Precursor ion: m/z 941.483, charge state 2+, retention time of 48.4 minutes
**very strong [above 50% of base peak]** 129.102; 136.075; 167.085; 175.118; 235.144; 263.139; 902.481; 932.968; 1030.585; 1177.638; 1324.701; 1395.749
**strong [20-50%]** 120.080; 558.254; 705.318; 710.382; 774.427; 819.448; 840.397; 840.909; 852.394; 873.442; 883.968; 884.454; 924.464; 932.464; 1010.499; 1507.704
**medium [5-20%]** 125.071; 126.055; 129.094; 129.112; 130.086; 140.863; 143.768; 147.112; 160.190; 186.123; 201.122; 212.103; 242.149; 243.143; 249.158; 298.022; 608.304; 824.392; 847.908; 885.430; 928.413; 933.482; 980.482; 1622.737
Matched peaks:
| m/z | ion |
|---|---|
| 175.118 | y1 |
| 774.427 | y6 |
| 902.481 | y8 |
| 1030.585 | y9 |
| 1177.638 | y10 |
| 1324.701 | y11 |
| 1395.749 | y12 |
| 819.448 | y15++ |
| 883.968 | y16++ |
| 558.254 | b6 |
| 705.318 | b7 |
| 852.394 | b8 |
| 980.482 | b9 |
| 824.392 | a8 |
| 932.968 | prec-NH3++ |
| 186.123 | internal-GK |
| 243.143 | internal-GGK |
| 120.080 | F immonium |
| 129.112 | R immonium |
Call: DEGGKAFFKGAWSNVLR [99%]
Mods: none; Monoisotopic mass: 1880.9533 Da; Matched intensity: 47%; Bond coverage: 9 of 16; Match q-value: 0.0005; Order taken from the database: G3-K5, G10-A11, W12-L16

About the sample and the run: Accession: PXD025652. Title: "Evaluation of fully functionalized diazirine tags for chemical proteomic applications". This one is from Homo sapiens. The proteins were cleaved with trypsin. The peptide ions were fragmented by HCD; the mass spectrometer was Orbitrap Fusion Lumos.